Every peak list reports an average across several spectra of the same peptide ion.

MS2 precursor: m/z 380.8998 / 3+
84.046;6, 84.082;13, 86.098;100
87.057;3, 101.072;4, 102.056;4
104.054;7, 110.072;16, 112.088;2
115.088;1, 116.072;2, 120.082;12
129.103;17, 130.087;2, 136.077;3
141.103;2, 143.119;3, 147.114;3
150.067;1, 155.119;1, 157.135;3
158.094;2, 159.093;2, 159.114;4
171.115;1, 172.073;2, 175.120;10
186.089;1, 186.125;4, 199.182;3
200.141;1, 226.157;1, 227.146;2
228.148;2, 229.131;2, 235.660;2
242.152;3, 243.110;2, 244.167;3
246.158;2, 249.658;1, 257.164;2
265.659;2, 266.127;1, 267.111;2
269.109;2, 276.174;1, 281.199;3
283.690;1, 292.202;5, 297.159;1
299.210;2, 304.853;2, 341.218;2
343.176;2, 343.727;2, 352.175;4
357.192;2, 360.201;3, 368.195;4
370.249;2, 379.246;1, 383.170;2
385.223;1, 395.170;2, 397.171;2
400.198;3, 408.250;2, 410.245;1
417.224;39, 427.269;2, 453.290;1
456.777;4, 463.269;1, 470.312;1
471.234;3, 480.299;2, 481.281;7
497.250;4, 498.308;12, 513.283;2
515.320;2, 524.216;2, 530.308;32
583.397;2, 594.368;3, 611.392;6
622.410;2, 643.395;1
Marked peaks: 175.120 = y1 +R, 246.158 = y2 +A, 360.201 = y3 +N, 417.224 = y4 +G, 530.308 = y5 +I, 265.659 = y5++, 643.395 = y6 +I, 186.125 = b2 +GK, 299.210 = b3 +I, 427.269 = b4 +Q, 498.308 = b5 +A, 249.658 = b5++, 611.392 = b6 +I, 158.094 = y1-NH3, 228.148 = y2-H2O, 229.131 = y2-NH3, 343.176 = y3-NH3, 400.198 = y4-NH3, 513.283 = y5-NH3, 281.199 = b3-H2O, 141.103 = b3-H2O++, 410.245 = b4-NH3, 480.299 = b5-H2O, 481.281 = b5-NH3, 594.368 = b6-NH3, 470.312 = a5, 583.397 = a6, 143.119 = int. IG-CO, 171.115 = int. IG, 172.073 = int. GN, 186.089 = int. NA, 242.152 = int. IQ, 243.110 = int. GNA, 370.249 = int. KIQ, 84.046 = imm. Q-NH3, 84.082 = imm. K-NH3, 86.098 = imm. L/I, 87.057 = imm. N, 101.072 = imm. Q, 112.088 = imm. R-NH3
Suggested sequence: GKIQAIIGNAR (confident, 99%)
Calculated mass: 1139.6775 Da | Intensity explained: 66% | Order taken from the database: G1-K2

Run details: Taxon: Escherichia coli. The experiment used HCD for fragmentation.